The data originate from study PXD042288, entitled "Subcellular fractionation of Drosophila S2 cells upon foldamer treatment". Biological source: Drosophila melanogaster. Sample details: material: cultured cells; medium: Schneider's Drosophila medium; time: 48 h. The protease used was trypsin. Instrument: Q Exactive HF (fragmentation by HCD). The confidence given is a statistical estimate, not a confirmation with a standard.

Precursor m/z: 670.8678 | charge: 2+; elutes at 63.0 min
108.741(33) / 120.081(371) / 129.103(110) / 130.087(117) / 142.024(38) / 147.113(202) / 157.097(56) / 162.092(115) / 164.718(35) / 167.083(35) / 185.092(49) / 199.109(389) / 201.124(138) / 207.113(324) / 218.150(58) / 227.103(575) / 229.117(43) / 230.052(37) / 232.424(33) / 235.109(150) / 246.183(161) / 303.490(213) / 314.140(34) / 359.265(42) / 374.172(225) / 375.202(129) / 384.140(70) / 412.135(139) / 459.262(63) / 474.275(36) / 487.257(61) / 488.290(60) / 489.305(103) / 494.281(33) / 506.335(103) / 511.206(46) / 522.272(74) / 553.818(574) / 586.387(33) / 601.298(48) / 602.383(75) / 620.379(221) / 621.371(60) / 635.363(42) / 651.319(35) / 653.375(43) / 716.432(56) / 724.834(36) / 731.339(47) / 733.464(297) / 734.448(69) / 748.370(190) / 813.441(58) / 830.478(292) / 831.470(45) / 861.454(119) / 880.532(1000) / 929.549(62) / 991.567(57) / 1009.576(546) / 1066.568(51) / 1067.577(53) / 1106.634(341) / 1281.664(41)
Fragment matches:
- immonium F, 120.081
- y1-H2O, 129.103
- y1-NH3, 130.087
- y1, 147.113
- internal-SP-CO, 157.097
- internal-SP-H2O, 167.083
- internal-SP, 185.092
- internal-PE-CO, 199.109
- a2, 207.113
- internal-PE, 227.103
- b2, 235.109
- y2, 246.183
- y3, 359.265
- internal-PEF, 374.172
- internal-FIN, 375.202
- internal-NFLV, 474.275
- internal-PEFI, 487.257
- internal-INFL, 488.290
- y4-NH3, 489.305
- y4, 506.335
- internal-FINF, 522.272
- y9 2+, 553.818
- internal-PEFIN, 601.298
- y5, 620.379
- y6-NH3, 716.432
- y6, 733.464
- internal-PEFINF, 748.370
- y7, 880.532
- y8-H2O, 991.567
- y8, 1009.576
- y9, 1106.634
Possible peptides:
1. FSPEFINFLVK | very strong, 99%
Precursor mass error: +2.6 ppm
Backbone bonds with an ion: 9 of 10
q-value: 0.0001
Source protein: GH27120p (Pef, Q7K2L7)
Residues: 133-143
Organism: Drosophila melanogaster
Stretches of unproven order: F1-S2